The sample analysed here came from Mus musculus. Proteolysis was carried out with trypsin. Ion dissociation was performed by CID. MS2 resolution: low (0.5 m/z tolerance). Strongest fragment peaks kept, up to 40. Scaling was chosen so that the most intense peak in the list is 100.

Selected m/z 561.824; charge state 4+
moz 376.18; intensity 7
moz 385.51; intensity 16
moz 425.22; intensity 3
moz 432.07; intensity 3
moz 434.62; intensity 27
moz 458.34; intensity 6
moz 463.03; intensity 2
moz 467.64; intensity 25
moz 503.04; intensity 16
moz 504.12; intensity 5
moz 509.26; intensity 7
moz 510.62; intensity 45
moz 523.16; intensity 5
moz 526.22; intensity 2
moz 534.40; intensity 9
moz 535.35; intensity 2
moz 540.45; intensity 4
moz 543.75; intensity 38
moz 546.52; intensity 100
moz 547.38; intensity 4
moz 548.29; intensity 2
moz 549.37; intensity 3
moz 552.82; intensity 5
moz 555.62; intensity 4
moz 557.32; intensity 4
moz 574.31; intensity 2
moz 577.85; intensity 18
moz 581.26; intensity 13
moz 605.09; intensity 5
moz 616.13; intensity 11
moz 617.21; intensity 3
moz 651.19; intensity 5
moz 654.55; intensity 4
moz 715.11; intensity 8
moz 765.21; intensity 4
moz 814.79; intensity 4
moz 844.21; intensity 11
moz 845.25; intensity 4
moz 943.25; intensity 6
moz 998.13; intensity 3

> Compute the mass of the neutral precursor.
2243.267 Da = 4 × (m/z − 1.00728).

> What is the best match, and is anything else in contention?
(tmt)-GK(tmt)LPYHFVEVLAC(cam)PR
Match confidence: confident, 99%

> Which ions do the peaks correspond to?
432.07: y3
503.04: y4
616.13: y5
715.11: y6
844.21: y7
943.25: y8
534.40: y13^3
509.26: b5^2
577.85: b6^2
651.19: b7^2
434.62: b7^3
467.64: b8^3
765.21: b9^2
510.62: b9^3
814.79: b10^2
543.75: b10^3
581.26: b11^3
504.12: y4+i
617.21: y5+i
845.25: y7+i